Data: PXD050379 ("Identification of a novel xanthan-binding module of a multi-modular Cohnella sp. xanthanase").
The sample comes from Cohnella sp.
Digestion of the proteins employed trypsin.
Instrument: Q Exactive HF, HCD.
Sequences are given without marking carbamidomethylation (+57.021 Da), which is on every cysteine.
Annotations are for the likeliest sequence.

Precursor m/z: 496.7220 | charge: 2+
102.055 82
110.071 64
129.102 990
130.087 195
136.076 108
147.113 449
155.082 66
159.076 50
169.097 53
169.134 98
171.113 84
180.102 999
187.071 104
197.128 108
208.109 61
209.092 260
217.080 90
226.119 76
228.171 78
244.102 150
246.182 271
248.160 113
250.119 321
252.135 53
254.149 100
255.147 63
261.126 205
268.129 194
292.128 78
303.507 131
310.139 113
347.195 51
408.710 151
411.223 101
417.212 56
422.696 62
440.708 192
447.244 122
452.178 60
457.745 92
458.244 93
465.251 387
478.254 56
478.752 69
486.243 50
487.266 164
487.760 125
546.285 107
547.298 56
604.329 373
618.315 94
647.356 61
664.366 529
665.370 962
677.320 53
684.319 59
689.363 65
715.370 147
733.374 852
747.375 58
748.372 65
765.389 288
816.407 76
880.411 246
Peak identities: [(129.102, "y1-H2O"), (147.113, "y1"), (130.087, "y1-NH3"), (546.285, "y5"), (187.071, "b2"), (102.055, "imm E"), (677.320, "y6"), (347.195, "y3"), (159.076, "a2")]
Top candidate: ADEMAQAEK, 90%
Chemical formula: C39H65N11O17S | Calculated monoisotopic mass: 991.4281 Da | Matched intensity: 18% | Stretches of unproven order: A1-D2, A5-Q6, A7-E8